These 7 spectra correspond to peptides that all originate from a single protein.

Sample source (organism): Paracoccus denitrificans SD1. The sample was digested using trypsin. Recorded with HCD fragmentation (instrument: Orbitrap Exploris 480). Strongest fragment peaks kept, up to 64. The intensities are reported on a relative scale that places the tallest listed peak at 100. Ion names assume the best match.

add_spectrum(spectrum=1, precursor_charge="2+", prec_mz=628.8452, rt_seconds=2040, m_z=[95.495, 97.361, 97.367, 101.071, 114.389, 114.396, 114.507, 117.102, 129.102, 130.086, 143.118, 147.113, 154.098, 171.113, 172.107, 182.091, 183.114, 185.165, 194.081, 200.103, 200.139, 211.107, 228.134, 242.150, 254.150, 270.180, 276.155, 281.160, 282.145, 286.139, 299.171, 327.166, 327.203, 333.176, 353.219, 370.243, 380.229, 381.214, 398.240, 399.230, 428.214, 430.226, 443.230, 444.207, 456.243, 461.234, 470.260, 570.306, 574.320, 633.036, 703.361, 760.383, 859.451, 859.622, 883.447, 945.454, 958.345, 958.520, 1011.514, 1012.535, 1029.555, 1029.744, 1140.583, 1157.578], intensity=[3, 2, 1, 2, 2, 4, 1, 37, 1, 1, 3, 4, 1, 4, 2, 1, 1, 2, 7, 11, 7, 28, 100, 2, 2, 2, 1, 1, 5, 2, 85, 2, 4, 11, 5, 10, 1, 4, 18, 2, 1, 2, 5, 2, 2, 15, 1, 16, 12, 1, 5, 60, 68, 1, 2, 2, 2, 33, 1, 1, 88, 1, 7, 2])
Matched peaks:
* 101.071 = imm Q
* 129.102 = y1-H2O+
* 130.086 = y1-NH3+
* 143.118 = int(AV-CO)
* 147.113 = y1+
* 171.113 = int(AV)
* 172.107 = int(QA-CO)
* 200.103 = int(QA)
* 200.139 = a2+
* 211.107 = b2-NH3+
* 228.134 = b2+
* 242.150 = int(LQ)
* 270.180 = int(AVV)
* 276.155 = y2+
* 281.160 = b3-H2O+
* 282.145 = b3-NH3+
* 286.139 = int(VGE)
* 299.171 = b3+
* 327.203 = int(AVVG)
* 333.176 = y3+
* 370.243 = a4+
* 380.229 = b4-H2O+
* 381.214 = b4-NH3+
* 398.240 = b4+
* 428.214 = int(GELQ)
* 430.226 = y8++
* 444.207 = y4-NH3+
* 461.234 = y4+
* 570.306 = y11-H2O++
* 574.320 = y5+
* 703.361 = y6+
* 760.383 = y7+
* 859.451 = y8+
* 958.520 = y9+
* 1012.535 = y10-NH3+
* 1029.555 = y10+
* 1140.583 = y11-NH3+
Call: VQAVVGELQGEK
Confidence in the match: 0.99

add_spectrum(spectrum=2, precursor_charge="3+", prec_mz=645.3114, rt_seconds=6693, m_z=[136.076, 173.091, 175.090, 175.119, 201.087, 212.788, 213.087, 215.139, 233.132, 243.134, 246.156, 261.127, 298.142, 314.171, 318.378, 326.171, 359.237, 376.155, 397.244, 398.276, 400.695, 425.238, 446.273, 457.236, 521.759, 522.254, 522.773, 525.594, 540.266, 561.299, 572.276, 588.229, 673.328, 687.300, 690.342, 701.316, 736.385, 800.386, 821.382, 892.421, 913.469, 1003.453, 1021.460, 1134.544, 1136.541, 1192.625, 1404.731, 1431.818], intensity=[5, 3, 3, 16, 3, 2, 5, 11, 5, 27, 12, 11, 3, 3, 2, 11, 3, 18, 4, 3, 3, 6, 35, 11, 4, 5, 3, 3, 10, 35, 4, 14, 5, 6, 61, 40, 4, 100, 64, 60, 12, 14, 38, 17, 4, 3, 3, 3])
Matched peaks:
* 173.091 = int(EA-CO)
* 175.119 = y1+
* 201.087 = int(EA)
* 213.087 = int(DP)
* 215.139 = int(IE-CO)
* 233.132 = a2+
* 243.134 = int(IE)
* 246.156 = y2+
* 261.127 = b2+
* 314.171 = int(IEA)
* 326.171 = int(IDP)
* 359.237 = y3+
* 376.155 = b3+
* 425.238 = int(PDLV)
* 446.273 = y4+
* 561.299 = y5+
* 588.229 = b5+
* 690.342 = y6+
* 701.316 = b6+
* 736.385 = b7-CH4SO+
* 800.386 = b7+
* 821.382 = y7+
* 892.421 = y8+
* 913.469 = b8+
* 1003.453 = y9-H2O+
* 1021.460 = y9+
* 1134.544 = y10+
Call: M(+15.99)IDPDLVIEAMEDSLAR
Confidence in the match: 0.99

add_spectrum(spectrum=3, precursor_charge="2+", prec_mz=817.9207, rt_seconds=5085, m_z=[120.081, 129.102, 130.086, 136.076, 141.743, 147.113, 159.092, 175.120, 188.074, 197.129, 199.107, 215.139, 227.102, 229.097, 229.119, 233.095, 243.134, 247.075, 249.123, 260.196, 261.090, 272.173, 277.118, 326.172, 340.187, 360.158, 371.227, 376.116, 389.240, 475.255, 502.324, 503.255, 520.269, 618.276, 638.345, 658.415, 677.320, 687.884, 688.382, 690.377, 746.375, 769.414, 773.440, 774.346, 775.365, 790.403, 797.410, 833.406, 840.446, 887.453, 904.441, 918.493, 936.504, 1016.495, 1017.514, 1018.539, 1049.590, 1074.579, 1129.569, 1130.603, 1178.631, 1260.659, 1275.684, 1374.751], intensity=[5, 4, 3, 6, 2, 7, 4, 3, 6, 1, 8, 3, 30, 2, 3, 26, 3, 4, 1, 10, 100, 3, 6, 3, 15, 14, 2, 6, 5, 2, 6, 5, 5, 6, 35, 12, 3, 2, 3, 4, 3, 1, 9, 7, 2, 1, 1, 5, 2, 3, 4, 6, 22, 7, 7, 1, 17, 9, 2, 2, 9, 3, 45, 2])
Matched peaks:
* 129.102 = y1-H2O+
* 130.086 = y1-NH3+
* 136.076 = imm Y
* 147.113 = y1+
* 197.129 = int(VP)
* 199.107 = int(PE-CO)
* 215.139 = int(EI-CO)
* 227.102 = int(PE)
* 229.119 = int(EV)
* 233.095 = a2+
* 243.134 = int(EI)
* 260.196 = y2+
* 261.090 = b2+
* 326.172 = int(EVP)
* 340.187 = int(PEI)
* 360.158 = b3+
* 371.227 = y3-H2O+
* 389.240 = y3+
* 502.324 = y4+
* 618.276 = int(PEIYD)
* 638.345 = y11++
* 658.415 = y6+
* 687.884 = y12++
* 773.440 = y7+
* 918.493 = y8-H2O+
* 936.504 = y8+
* 1049.590 = y9+
* 1178.631 = y10+
* 1275.684 = y11+
* 1374.751 = y12+
Call: MEVPEIYDGVIEIK
Confidence in the match: 0.99

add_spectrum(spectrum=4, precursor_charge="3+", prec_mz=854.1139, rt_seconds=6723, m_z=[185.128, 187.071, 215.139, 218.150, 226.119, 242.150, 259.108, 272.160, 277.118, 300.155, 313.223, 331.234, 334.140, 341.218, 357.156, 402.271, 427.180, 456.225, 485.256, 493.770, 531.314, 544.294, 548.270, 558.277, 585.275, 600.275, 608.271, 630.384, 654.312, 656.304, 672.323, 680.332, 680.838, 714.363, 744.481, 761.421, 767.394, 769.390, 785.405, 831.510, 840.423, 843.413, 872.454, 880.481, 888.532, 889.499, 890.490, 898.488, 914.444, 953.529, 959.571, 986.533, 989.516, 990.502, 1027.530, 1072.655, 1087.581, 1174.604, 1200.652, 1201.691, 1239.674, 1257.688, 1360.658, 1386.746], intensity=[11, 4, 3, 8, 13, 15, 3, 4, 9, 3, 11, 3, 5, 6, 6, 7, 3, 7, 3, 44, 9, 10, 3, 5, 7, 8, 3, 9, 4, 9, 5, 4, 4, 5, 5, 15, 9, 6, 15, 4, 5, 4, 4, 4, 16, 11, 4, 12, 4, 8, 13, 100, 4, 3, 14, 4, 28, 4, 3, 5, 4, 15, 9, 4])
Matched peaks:
* 185.128 = b2+
* 187.071 = int(EG)
* 215.139 = int(LT)
* 218.150 = y2+
* 226.119 = int(PQ)
* 242.150 = b3+
* 259.108 = int(EF-H2O)
* 272.160 = int(GLT)
* 277.118 = int(EF)
* 300.155 = int(EGL)
* 313.223 = y3-H2O+
* 331.234 = y3+
* 334.140 = int(FEG)
* 341.218 = b4+
* 357.156 = int(PQM)
* 402.271 = y4+
* 456.225 = int(PQMV)
* 485.256 = y9-NH3++
* 493.770 = y9++
* 531.314 = y5+
* 544.294 = y10++
* 630.384 = y6+
* 654.312 = b7-H2O+
* 656.304 = int(PQMVEA)
* 672.323 = b7+
* 761.421 = y7+
* 785.405 = b8+
* 872.454 = y8-NH3+
* 880.481 = b9-H2O+
* 898.488 = b9+
* 986.533 = y9+
* 1027.530 = b10+
* 1087.581 = y10+
* 1174.604 = b11+
* 1239.674 = y12-H2O+
* 1257.688 = y12+
* 1360.658 = b13+
Call: ALGVEDSLIEFEGLTPQMVEALAK
Confidence in the match: 0.99

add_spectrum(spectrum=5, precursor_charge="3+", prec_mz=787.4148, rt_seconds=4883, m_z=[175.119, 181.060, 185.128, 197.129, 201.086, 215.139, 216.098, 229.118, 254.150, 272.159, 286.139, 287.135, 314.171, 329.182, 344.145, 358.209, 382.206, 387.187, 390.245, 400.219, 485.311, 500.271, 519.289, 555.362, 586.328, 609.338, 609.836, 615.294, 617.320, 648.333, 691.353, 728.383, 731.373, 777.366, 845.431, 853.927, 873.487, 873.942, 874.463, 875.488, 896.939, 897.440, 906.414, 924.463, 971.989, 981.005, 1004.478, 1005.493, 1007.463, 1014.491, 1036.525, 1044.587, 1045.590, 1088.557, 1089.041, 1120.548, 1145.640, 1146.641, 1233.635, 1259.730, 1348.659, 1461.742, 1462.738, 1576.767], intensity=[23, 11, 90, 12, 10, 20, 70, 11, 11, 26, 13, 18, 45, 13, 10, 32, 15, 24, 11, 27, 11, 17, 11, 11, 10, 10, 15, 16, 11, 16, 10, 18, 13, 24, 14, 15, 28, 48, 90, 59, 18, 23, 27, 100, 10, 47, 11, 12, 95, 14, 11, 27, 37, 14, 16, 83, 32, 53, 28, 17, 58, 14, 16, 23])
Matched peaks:
* 175.119 = y1+
* 185.128 = b2+
* 197.129 = int(LT-H2O)
* 215.139 = int(LT)
* 216.098 = int(SQ)
* 229.118 = int(LD)
* 254.150 = b3-H2O+
* 272.159 = b3+
* 286.139 = int(GLD)
* 287.135 = int(ASQ)
* 329.182 = int(SQL)
* 344.145 = int(DID)
* 382.206 = b4-H2O+
* 387.187 = int(TGLD)
* 390.245 = y3+
* 400.219 = b4+
* 519.289 = y4+
* 617.320 = y10++
* 648.333 = y5+
* 731.373 = y12++
* 777.366 = y6+
* 845.431 = y14++
* 873.942 = y15++
* 906.414 = y7+
* 924.463 = y16++
* 981.005 = y17++
* 1007.463 = y8+
* 1036.525 = y18-NH3++
* 1088.557 = y19++
* 1120.548 = y9+
* 1233.635 = y10+
* 1348.659 = y11+
* 1461.742 = y12+
* 1462.738 = y12+ 13C
* 1576.767 = y13+
Call: LASQLTGLDIDILTEEEESKR
Confidence in the match: 0.90

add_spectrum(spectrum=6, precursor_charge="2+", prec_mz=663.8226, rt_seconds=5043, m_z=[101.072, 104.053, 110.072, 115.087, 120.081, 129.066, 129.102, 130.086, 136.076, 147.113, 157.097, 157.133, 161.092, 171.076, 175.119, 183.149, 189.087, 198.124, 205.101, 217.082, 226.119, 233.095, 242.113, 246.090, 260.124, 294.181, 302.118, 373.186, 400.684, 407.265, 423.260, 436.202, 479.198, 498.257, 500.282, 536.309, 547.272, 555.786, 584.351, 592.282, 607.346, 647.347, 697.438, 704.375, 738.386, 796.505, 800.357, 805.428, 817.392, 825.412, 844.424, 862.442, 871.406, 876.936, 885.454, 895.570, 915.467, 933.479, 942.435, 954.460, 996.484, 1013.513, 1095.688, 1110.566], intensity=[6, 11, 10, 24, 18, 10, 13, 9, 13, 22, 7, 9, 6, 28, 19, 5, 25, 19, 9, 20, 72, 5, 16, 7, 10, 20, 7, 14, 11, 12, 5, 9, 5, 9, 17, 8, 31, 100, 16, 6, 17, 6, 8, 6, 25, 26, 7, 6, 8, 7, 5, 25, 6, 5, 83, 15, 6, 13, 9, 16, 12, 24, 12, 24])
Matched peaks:
* 101.072 = imm Q
* 104.053 = imm M
* 120.081 = imm F
* 129.102 = y1-H2O+
* 130.086 = y1-NH3+
* 147.113 = y1+
* 189.087 = a2+
* 198.124 = int(PQ-CO)
* 217.082 = b2+
* 226.119 = int(PQ)
* 294.181 = y2+
* 373.186 = int(PQF)
* 407.265 = y3+
* 479.198 = int(FMAE)
* 498.257 = y8-H2O++
* 536.309 = y4+
* 547.272 = y9-NH3++
* 555.786 = y9++
* 607.346 = y5+
* 738.386 = y6+
* 885.454 = y7+
* 996.484 = y8-NH3+
* 1013.513 = y8+
* 1110.566 = y9+
Call: TDPQFMAELFK
Confidence in the match: 0.99
Likely also present: TMSLVVLPQALR (2+, m/z 664.39): y1+ 175.119, b2+ 233.095, y5+ 584.351, y6+ 697.438, y7+ 796.505, y8+ 895.570, y10+ 1095.688

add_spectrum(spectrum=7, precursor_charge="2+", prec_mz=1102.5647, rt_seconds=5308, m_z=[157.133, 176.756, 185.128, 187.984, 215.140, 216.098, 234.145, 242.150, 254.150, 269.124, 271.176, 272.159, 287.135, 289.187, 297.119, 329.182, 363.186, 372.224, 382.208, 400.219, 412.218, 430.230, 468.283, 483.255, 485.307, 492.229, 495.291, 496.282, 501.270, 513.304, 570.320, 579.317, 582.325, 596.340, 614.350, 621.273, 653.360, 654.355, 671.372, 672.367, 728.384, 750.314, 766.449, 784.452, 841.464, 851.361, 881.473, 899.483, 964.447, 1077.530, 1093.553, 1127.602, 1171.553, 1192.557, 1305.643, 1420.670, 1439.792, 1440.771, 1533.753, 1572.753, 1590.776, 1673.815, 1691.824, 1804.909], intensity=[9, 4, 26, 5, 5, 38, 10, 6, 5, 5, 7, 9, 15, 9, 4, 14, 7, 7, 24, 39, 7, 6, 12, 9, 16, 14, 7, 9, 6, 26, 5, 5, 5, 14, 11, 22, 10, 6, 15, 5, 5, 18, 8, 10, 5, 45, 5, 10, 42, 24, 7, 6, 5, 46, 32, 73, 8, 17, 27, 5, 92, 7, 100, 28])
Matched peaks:
* 157.133 = a2+
* 185.128 = b2+
* 215.140 = int(LT)
* 216.098 = int(SQ)
* 234.145 = y2+
* 242.150 = int(QL)
* 254.150 = b3-H2O+
* 269.124 = int(ASQ-H2O)
* 272.159 = b3+
* 287.135 = int(ASQ)
* 329.182 = int(SQL)
* 363.186 = y3+
* 372.224 = a4+
* 382.208 = b4-H2O+
* 400.219 = b4+
* 430.230 = int(SQLT)
* 485.307 = a5+
* 492.229 = y4+
* 495.291 = b5-H2O+
* 513.304 = b5+
* 596.340 = b6-H2O+
* 614.350 = b6+
* 621.273 = y5+
* 653.360 = b7-H2O+
* 671.372 = b7+
* 750.314 = y6+
* 766.449 = b8-H2O+
* 784.452 = b8+
* 851.361 = y7+
* 881.473 = b9-H2O+
* 899.483 = b9+
* 964.447 = y8+
* 1077.530 = y9+
* 1093.553 = prec-H2O++
* 1127.602 = b11+
* 1192.557 = y10+
* 1305.643 = y11+
* 1420.670 = y12+
* 1533.753 = y13+
* 1572.753 = y14-H2O+
* 1590.776 = y14+
* 1673.815 = y15-H2O+
* 1691.824 = y15+
* 1804.909 = y16+
Call: LASQLTGLDIDILTEEEESK
Confidence in the match: 0.99

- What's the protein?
  Transcription termination/antitermination protein NusA (nusA, A1B585).

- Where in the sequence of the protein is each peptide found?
  MIDPDLVIEAMEDSLAR (23-39), TDPQFMAELFK (228-238), MEVPEIYDGVIEIK (239-252), VQAVVGELQGEK (287-298), LASQLTGLDIDILTEEEESK (355-374), LASQLTGLDIDILTEEEESKR (355-375), ALGVEDSLIEFEGLTPQMVEALAK (455-478).

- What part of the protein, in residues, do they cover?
  The sequence coverage is 99 of 559 residues, equal to 18%.